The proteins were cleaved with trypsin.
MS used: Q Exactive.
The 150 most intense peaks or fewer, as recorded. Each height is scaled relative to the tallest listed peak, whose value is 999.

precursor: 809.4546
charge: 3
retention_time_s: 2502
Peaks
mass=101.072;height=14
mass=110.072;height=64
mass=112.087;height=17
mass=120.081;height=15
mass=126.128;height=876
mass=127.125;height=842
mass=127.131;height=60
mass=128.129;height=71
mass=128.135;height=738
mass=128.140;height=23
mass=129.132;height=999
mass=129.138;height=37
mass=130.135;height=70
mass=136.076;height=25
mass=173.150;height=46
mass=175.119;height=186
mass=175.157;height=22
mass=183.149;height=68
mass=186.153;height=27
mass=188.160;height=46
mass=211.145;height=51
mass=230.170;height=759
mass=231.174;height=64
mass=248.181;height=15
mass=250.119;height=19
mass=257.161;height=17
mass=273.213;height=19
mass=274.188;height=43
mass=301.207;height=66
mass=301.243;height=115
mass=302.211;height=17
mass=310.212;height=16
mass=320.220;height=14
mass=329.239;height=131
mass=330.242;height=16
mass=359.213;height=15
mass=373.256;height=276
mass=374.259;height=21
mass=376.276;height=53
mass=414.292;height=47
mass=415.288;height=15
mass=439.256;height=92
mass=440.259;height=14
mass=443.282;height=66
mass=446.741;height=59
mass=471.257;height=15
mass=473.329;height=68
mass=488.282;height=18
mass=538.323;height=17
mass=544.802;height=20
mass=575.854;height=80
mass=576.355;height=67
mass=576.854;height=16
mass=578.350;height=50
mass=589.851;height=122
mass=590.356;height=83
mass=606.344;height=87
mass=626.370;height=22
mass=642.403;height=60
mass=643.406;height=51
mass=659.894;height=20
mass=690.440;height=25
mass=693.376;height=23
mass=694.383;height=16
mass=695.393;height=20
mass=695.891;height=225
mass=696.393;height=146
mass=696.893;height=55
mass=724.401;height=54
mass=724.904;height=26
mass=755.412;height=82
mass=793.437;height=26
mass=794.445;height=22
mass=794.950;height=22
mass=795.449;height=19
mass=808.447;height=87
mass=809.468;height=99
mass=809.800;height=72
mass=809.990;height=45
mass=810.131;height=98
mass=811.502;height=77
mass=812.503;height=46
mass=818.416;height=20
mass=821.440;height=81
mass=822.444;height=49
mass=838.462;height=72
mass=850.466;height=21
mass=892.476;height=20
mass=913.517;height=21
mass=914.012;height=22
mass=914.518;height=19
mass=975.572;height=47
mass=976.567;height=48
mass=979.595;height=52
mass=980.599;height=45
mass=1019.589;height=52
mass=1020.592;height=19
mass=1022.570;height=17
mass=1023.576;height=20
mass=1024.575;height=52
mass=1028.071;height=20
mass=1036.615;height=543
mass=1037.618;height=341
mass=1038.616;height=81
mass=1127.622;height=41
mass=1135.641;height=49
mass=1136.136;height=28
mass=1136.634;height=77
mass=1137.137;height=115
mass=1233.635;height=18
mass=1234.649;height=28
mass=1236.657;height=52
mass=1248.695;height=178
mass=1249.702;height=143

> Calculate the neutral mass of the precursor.
M = (m/z − 1.00728) × 3 = 2425.342 Da.

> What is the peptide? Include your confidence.
[+229.1629]-VNYSQK[+229.1629]PDGPAPIIDVVR
Chance of being right: 90%
Could also be: none

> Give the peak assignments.
* 101.07 = immonium Q
* 112.09 = immonium R-17
* 126.13 = reporter ion
* 127.13 = reporter ion
* 127.13 = reporter ion
* 128.13 = reporter ion
* 128.14 = reporter ion
* 128.14 = reporter ion
* 129.13 = reporter ion
* 129.14 = reporter ion
* 130.14 = reporter ion
* 136.08 = immonium Y
* 175.12 = y1
* 183.15 = int PI-28
* 211.15 = int PI
* 230.17 = tag ion
* 231.17 = tag ion isotope
* 257.16 = y2-17
* 274.19 = y2
* 301.24 = a1
* 329.24 = b1
* 330.24 = b1 isotope
* 373.26 = y3
* 374.26 = y3 isotope
* 415.29 = a2
* 439.26 = int PIID
* 440.26 = int PIID isotope
* 443.28 = b2
* 471.26 = y4-17
* 488.28 = y4
* 538.32 = int PIIDV
* 578.35 = a3
* 589.85 = b6(2+)
* 590.36 = b6(2+) isotope
* 606.34 = b3
* 693.38 = b4
* 694.38 = b4 isotope
* 695.89 = b8(2+)
* 696.39 = b8(2+) isotope
* 696.89 = b8(2+) 2nd isotope
* 724.40 = b9(2+)
* 724.90 = b9(2+) isotope
* 793.44 = a5
* 794.45 = a5 isotope
* 795.45 = a5 2nd isotope
* 809.47 = prec(3+)
* 809.80 = prec(3+) isotope
* 810.13 = prec(3+) 2nd isotope
* 811.50 = y7
* 812.50 = y7 isotope
* 821.44 = b5
* 822.44 = b5 isotope
* 913.52 = b13(2+)
* 914.01 = b13(2+) isotope
* 914.52 = b13(2+) 2nd isotope
* 979.60 = y9
* 980.60 = y9 isotope
* 1019.59 = y10-17
* 1020.59 = y10-17 isotope
* 1036.62 = y10
* 1037.62 = y10 isotope
* 1038.62 = y10 2nd isotope
* 1248.70 = y12
* 1249.70 = y12 isotope

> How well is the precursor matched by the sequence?
Calc. m/z 809.4651, error -13.0 ppm.

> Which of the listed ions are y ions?
y1, y2, y3, y4, y7, y9, y10 and y12.

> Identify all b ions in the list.
b1, b2, b3, b4, b5, b6, b8, b9 and b13.